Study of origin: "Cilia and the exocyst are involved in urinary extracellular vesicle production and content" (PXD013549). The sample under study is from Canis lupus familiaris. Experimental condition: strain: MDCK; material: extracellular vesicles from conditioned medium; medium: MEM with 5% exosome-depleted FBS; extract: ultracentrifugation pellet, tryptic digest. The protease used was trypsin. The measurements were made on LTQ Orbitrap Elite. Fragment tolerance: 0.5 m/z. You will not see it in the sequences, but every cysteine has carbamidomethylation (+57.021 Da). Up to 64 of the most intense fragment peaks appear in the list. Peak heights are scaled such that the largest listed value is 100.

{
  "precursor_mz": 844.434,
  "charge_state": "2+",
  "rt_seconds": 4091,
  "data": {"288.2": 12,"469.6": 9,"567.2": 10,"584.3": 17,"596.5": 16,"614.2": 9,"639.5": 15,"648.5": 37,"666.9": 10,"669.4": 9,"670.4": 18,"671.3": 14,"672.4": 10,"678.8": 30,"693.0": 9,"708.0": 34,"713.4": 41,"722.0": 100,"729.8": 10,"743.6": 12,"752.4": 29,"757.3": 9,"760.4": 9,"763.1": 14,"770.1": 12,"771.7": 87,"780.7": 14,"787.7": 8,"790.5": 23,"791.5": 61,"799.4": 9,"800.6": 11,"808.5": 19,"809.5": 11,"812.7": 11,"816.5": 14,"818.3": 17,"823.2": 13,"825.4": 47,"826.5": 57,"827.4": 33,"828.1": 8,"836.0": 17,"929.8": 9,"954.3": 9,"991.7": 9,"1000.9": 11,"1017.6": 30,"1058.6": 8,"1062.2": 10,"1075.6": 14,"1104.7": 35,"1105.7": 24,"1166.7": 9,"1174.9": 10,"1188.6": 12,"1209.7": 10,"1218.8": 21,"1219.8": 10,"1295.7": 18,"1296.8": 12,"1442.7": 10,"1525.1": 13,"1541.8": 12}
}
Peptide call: NAFHNSPLREEFVK
Match confidence: almost certain
Mods: none
Formula: C76H114N22O22
Explained intensity: 38%
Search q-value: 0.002
Neutral mass: 1686.853 Da
Order not fixed by the main ion series: A2-H4, P7-E10
Annotation: y8 = 1017.6, y9 = 1104.7, y10 = 1218.8, y13^2 = 787.7, b5 = 584.3, b6 = 671.3, b10 = 1166.7, b11 = 1295.7, b11^2 = 648.5, b12 = 1442.7, b12^2 = 722.0, b13 = 1541.8, b13^2 = 771.7, y6-17 = 790.5, b5-17 = 567.2, y9 isotope = 1105.7, y10 isotope = 1219.8, b11 isotope = 1296.8